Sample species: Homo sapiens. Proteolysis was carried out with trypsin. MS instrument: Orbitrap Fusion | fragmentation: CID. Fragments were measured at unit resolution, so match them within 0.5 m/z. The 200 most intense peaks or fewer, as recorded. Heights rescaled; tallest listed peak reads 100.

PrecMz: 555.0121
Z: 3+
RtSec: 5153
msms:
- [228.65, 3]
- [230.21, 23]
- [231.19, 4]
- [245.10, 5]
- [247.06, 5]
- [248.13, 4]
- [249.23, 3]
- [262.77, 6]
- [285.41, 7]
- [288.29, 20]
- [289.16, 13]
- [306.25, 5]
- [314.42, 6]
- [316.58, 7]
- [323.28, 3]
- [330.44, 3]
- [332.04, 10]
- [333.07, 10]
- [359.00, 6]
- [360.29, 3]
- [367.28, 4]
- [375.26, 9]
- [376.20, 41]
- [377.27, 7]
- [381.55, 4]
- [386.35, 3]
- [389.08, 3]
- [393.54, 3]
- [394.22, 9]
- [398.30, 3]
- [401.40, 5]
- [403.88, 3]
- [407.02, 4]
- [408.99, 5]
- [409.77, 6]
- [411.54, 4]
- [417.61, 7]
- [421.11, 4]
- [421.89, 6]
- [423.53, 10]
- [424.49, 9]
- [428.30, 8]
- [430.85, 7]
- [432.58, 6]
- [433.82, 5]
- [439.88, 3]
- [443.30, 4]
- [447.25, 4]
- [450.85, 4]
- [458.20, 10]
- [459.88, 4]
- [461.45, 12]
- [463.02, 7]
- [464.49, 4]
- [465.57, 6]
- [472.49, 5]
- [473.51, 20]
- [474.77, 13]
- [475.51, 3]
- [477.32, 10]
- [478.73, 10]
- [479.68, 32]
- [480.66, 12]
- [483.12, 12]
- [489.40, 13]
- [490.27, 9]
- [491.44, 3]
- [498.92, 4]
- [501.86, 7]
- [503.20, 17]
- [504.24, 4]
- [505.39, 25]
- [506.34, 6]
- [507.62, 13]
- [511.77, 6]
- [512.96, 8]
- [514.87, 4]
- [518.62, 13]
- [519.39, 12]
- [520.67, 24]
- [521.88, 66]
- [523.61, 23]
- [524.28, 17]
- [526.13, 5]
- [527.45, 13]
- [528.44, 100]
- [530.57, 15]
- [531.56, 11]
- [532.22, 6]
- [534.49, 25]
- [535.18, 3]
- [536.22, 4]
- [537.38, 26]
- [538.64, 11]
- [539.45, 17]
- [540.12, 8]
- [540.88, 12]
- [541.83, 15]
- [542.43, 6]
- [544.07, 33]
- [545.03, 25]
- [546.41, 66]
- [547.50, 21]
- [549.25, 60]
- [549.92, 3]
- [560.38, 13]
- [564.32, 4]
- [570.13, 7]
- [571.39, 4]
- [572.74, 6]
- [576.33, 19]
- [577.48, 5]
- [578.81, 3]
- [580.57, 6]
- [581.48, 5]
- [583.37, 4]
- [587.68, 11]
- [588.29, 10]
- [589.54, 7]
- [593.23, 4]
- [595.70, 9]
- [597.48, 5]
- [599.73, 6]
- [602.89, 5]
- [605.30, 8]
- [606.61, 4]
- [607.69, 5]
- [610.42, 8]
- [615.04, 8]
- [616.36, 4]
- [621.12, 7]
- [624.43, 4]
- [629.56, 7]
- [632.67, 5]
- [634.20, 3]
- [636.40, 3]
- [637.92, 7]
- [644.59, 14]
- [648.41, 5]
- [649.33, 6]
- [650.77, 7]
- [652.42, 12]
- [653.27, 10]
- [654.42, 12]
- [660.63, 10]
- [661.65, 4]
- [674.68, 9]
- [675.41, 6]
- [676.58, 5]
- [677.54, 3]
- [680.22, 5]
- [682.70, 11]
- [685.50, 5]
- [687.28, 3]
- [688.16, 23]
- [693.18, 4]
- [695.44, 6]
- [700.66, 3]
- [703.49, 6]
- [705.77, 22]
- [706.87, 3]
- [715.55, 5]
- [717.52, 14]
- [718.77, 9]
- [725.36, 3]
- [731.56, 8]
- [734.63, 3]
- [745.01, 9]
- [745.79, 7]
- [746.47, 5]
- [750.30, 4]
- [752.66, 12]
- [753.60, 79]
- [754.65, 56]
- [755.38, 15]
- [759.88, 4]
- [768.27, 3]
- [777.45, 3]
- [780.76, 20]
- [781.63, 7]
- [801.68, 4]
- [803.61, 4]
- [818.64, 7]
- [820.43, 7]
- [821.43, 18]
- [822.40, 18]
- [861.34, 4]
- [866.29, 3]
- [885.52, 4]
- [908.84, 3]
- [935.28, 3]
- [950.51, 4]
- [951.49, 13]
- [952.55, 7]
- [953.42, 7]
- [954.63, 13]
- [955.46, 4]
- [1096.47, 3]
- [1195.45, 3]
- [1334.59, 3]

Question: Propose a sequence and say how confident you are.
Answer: [TMT6plex]-EK[TMT6plex]ELESIK[TMT6plex]
Certainty: 99%

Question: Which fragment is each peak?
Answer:
376.20,y1
377.27,y1 iso1
479.68,b4^2+
489.40,y2
544.07,b5^2+
549.25,precursor-H2O^3+
576.33,y3
577.48,y3 iso1
587.68,b6^2+

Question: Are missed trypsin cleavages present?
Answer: missed=1; after K2.